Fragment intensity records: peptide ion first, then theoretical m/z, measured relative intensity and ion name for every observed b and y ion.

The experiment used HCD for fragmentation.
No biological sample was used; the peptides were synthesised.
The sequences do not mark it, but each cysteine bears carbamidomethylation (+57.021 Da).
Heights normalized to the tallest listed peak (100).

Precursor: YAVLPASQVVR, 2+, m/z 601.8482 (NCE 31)
175.1190 , 3 y1;
235.1077 , 44 b2;
334.1761 , 44 b3;
378.7218 , 21 y7^2;
435.2638 , 5 y8^2;
447.2602 , 3 b4;
588.3464 , 3 y5;
659.3835 , 4 y6;
756.4363 , 100 y7;
869.5203 , 16 y8;
968.5887 , 7 y9;
1039.6259 , 2 y10

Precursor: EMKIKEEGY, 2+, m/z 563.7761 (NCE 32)
182.0812 , 100 y1;
239.1026 , 48 y2;
261.0904 , 4 b2;
433.7346 , 34 y7^2;
473.2391 , 15 b8^2;
497.1878 , 6 y4;
499.2548 , 18 y8^2;
502.2694 , 15 b4;
625.2828 , 71 y5;
738.3668 , 55 y6;
759.4069 , 6 b6;
866.4618 , 58 y7;
945.4710 , 16 b8

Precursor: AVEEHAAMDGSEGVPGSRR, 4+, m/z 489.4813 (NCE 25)
171.1128 , 18 b2;
175.1190 , 4 y1;
286.6668 , 10 y5^2;
364.7117 , 11 y7^2;
429.2330 , 11 y8^2;
472.7491 , 12 y9^2;
501.2598 , 34 y10^2;
509.5758 , 16 y15^3;
552.5900 , 8 y16^3;
558.7733 , 31 y11^2;
572.3263 , 7 y5;
595.6042 , 100 y17^3;
624.2935 , 13 y12^2;
628.6270 , 28 y18^3;
659.8121 , 18 y13^2;
695.3306 , 17 y14^2;
708.3311 , 9 b7;
763.8600 , 6 y15^2;
839.3716 , 5 b8;
954.3986 , 5 b9;
1011.4200 , 4 b10